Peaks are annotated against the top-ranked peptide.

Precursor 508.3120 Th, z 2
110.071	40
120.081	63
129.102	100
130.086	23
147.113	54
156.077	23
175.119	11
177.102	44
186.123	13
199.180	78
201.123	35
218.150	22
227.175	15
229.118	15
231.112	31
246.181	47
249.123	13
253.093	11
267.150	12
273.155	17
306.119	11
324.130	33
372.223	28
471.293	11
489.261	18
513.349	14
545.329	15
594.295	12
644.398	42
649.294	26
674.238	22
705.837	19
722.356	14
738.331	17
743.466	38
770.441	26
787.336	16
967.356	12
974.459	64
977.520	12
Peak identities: y(1) +K (147.113); y(2) +V (246.181); y(5) +ALD (545.329); y(6) +V (644.398); y(7) +V (743.466); b(3) +SGK (273.155); b(4) +V (372.223); b(5) +V (471.293); b(8) +ALD (770.441); y(1)-H2O (129.102); y(1)-NH3 (130.086)
First choice: SGKVVALDVK
Posterior probability: 0.99
Other possibilities: n/a
Elemental formula: C45H82N12O14 | Theoretical neutral mass: 1014.6073 Da | Matched intensity: 36% | Bond coverage: 5 of 9 | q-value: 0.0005 | Source protein: Co-chaperonin GroES (groES, B5ZRD7) | Organism: Rhizobium leguminosarum | Measured neutral mass: 1014.609 Da | Order not shown by the fragments: S1-K3, A6-D8

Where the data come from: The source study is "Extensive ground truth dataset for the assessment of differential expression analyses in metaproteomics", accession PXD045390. The proteins had been digested by trypsin. The instrument in this experiment was Orbitrap Exploris 480; ions were fragmented by HCD.